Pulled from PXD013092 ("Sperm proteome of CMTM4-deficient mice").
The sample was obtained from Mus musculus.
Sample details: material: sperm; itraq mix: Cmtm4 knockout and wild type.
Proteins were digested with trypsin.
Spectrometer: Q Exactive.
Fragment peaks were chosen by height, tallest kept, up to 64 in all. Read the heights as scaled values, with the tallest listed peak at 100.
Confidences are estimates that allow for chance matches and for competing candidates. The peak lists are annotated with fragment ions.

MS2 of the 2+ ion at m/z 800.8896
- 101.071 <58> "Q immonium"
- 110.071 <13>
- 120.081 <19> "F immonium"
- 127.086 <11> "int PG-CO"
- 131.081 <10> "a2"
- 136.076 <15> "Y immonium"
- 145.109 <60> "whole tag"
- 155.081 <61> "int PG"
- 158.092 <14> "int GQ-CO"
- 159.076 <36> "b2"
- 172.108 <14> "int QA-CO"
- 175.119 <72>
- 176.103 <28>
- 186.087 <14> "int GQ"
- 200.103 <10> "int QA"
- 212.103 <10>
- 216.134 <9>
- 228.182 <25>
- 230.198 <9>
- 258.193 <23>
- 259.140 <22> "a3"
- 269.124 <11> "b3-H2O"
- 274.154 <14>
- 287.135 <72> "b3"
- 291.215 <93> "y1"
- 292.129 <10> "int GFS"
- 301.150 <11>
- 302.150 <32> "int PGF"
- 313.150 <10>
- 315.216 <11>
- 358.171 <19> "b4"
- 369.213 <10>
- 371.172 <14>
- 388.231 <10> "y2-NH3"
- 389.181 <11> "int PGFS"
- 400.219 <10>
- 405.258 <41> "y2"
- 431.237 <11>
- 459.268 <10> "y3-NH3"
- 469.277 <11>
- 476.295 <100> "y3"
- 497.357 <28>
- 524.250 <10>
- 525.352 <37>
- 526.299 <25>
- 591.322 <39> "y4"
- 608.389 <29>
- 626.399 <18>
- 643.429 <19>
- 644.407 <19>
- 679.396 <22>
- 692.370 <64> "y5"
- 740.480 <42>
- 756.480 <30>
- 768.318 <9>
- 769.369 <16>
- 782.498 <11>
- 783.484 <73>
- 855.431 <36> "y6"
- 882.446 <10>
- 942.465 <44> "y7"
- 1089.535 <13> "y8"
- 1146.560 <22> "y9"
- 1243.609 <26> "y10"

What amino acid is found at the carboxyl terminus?
Lysine, symbol K.

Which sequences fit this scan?
TGQAPGFSYTDANK[+144.1021] (very strong)

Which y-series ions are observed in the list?
y1, y2, y3, y4, y5, y6, y7, y8, y9 and y10.